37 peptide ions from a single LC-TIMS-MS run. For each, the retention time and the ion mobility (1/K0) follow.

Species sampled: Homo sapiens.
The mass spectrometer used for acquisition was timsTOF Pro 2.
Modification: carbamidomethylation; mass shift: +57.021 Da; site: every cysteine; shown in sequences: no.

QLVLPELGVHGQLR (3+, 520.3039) RT 38.9 min; 1/K0 = 0.880
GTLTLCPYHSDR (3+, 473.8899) RT 23.0 min; 1/K0 = 0.771
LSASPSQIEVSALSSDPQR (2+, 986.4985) RT 37.0 min; 1/K0 = 1.158
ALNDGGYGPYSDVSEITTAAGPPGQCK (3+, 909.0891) RT 40.7 min; 1/K0 = 1.062
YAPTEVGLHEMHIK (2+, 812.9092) RT 27.0 min; 1/K0 = 1.119
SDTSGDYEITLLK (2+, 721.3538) RT 38.5 min; 1/K0 = 0.982
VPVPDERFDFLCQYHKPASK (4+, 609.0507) RT 35.1 min; 1/K0 = 0.819
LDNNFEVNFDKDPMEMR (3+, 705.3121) RT 40.6 min; 1/K0 = 0.889
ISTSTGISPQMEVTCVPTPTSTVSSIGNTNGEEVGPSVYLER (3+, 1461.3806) RT 47.6 min; 1/K0 = 1.260
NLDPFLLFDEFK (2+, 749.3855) RT 55.8 min; 1/K0 = 1.032
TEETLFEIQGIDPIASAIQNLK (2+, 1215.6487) RT 55.5 min; 1/K0 = 1.343
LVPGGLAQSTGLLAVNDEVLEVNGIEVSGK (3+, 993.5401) RT 51.7 min; 1/K0 = 1.178
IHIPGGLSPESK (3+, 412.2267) RT 26.4 min; 1/K0 = 0.701
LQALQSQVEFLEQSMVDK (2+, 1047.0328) RT 48.5 min; 1/K0 = 1.233
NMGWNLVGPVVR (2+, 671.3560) RT 42.7 min; 1/K0 = 0.957
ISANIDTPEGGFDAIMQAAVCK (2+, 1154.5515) RT 49.5 min; 1/K0 = 1.286
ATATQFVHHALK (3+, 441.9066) RT 16.5 min; 1/K0 = 0.753
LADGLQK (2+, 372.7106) RT 12.5 min; 1/K0 = 0.733
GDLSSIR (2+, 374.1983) RT 15.3 min; 1/K0 = 0.741
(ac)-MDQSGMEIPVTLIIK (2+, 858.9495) RT 55.4 min; 1/K0 = 1.156
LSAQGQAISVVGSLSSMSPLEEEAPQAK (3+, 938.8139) RT 48.1 min; 1/K0 = 1.049
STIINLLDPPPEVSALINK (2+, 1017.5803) RT 53.5 min; 1/K0 = 1.196
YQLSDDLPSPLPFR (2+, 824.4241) RT 46.8 min; 1/K0 = 1.072
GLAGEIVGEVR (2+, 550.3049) RT 33.9 min; 1/K0 = 0.890
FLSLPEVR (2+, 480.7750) RT 38.7 min; 1/K0 = 0.822
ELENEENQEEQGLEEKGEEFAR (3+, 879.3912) RT 33.5 min; 1/K0 = 1.071
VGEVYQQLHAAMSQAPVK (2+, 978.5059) RT 37.2 min; 1/K0 = 1.197
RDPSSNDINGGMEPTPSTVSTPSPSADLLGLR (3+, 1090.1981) RT 42.4 min; 1/K0 = 1.081
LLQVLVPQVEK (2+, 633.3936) RT 40.4 min; 1/K0 = 0.953
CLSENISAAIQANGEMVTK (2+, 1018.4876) RT 40.5 min; 1/K0 = 1.189
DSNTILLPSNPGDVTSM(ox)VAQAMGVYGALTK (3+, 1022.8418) RT 55.2 min; 1/K0 = 1.182
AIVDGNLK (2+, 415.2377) RT 19.1 min; 1/K0 = 0.764
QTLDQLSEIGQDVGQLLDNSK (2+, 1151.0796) RT 52.4 min; 1/K0 = 1.300
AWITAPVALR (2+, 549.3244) RT 40.6 min; 1/K0 = 0.880
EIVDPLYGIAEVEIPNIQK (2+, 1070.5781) RT 52.5 min; 1/K0 = 1.242
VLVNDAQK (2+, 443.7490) RT 11.6 min; 1/K0 = 0.799
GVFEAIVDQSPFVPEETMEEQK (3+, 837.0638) RT 50.1 min; 1/K0 = 0.967